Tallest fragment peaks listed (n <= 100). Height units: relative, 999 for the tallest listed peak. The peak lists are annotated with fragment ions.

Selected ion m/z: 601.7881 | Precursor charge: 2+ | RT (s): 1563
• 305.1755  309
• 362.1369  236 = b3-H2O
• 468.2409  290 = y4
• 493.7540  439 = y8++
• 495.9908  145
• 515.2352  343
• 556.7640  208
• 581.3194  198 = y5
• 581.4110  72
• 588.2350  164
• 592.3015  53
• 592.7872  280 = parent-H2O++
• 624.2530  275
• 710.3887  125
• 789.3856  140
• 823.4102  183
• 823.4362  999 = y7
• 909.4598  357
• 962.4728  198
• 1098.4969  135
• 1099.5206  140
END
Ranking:
* DTYNQIYGTK (0.90)
Modifications: none
Theoretical neutral mass: 1201.5615 Da
Precursor error: +0.1 ppm
Explained intensity: 46%
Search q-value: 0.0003
Protein: SusC-like TonB-dependent receptor (Fjoh_2020, A5FIC3)
Species: Flavobacterium johnsoniae
Neutral mass: 1201.562 Da

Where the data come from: This sample is of Flavobacterium johnsoniae origin. Conditions of this sample: medium: CYE medium. Digest: trypsin. Note that the instrument was timsTOF Pro.